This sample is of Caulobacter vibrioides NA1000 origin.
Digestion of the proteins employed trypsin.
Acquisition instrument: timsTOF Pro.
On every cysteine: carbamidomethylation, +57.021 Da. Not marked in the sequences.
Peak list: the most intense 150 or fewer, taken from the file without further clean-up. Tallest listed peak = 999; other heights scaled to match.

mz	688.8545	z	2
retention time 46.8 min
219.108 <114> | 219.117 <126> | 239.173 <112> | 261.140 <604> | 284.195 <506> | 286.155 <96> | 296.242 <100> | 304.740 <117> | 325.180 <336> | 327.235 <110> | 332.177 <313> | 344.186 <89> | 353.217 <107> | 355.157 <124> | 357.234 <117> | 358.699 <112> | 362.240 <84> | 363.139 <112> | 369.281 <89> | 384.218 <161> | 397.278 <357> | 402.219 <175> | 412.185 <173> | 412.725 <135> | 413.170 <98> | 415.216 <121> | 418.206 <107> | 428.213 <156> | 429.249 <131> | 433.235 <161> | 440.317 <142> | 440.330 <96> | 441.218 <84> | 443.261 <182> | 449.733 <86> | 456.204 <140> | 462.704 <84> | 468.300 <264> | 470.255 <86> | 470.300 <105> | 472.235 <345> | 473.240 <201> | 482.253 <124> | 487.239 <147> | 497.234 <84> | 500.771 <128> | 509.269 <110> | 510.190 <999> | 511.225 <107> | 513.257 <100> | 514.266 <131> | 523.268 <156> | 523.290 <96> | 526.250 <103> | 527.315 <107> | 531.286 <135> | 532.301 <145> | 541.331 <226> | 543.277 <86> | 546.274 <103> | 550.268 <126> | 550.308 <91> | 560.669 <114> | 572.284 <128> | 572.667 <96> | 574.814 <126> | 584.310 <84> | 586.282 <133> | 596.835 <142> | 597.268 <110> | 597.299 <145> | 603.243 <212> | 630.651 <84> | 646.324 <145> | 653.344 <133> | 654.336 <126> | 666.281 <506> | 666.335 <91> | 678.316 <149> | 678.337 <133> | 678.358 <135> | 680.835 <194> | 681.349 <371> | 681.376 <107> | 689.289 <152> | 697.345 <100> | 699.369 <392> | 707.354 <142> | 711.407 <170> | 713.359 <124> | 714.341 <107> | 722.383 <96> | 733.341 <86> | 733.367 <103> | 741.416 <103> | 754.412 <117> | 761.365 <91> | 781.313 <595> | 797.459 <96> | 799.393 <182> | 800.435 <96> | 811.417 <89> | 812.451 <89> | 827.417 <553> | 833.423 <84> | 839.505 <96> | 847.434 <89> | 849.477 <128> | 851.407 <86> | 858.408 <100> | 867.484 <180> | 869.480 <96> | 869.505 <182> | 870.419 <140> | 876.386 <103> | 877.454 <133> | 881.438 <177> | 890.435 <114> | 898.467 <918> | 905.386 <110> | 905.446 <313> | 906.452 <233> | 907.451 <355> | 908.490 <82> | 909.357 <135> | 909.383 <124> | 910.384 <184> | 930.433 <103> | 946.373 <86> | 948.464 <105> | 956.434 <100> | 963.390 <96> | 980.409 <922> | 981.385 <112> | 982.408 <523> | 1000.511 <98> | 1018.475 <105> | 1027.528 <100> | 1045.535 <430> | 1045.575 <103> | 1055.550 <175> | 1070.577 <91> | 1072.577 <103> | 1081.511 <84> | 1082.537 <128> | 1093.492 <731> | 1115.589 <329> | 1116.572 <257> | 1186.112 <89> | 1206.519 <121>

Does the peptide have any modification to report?
No, none to report.

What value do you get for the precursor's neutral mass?
1375.694 Da, obtained as 2 × (m/z − 1.00728).

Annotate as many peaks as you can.
y2: 261.140
y3: 332.177
b4: 384.218
internal VSDI: 415.216
internal QAFA: 418.206
internal DIQA: 428.213
b6: 586.282
y6: 678.337
b7-H2O: 681.349
b7: 699.369
b8: 827.417
b9-NH3: 881.438
b9: 898.467
b10-H2O: 1027.528
b10: 1045.535
b11: 1116.572

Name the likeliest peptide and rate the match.
VGQVSDIQAFALE
Chance of being right: 0.99

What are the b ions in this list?
b4, b6, b7, b8, b9, b10 and b11.

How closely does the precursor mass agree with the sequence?
Calculated m/z 688.8564 implies an error of -2.8 ppm.

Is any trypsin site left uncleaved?
It has none.

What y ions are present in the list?
y2, y3 and y6.